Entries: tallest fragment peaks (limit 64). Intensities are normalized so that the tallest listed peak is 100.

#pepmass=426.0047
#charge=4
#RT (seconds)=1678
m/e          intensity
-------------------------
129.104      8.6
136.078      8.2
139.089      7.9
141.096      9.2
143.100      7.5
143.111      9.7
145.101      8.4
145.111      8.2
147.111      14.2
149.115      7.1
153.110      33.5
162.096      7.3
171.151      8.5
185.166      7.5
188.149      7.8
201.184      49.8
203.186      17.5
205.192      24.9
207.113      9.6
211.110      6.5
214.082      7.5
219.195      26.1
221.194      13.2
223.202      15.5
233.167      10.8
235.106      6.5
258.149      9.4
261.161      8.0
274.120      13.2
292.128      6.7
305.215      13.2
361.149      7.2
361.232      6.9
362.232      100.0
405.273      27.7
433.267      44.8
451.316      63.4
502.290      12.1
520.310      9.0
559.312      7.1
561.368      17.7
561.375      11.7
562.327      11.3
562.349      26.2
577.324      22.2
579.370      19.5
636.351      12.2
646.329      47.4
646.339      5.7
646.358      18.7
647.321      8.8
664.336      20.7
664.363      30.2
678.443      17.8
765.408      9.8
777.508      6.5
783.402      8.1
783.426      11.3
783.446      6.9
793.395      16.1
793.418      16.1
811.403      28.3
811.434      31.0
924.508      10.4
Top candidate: [iTRAQ8plex]-GASGSFIVVQK[iTRAQ8plex]
Estimated probability: 0.99
Mods: an iTRAQ 8-plex tag on the N-terminus and an iTRAQ 8-plex tag on K11 | Chemical formula: C63[13C]14H129N19[15N]2O21 | Calculated monoisotopic mass: 1700.0082 Da | Error: -10.9 ppm | Bond coverage: 10 of 10 | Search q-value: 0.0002 | Precursor neutral mass: 1699.990 Da
Peak assignments:
207.113 internal SF-CO
235.106 internal SF
292.128 internal GSF
362.232 b1
405.273 a2
433.267 b2
451.316 y1
502.290 b3-H2O
520.310 b3
559.312 b4-H2O
561.368 y2-H2O
562.349 y2-NH3
577.324 b4
579.370 y2
646.339 b5-H2O
664.363 b5
678.443 y3
777.508 y4
783.426 a6
793.418 b6-H2O
811.434 b6
924.508 b7

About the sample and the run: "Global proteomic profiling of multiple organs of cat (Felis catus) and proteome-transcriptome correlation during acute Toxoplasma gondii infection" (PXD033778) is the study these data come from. Taxon: Felis catus. The sample: time: 7 days post-infection. Proteolysis was carried out with trypsin. Tandem mass spectra were obtained on TripleTOF 5600.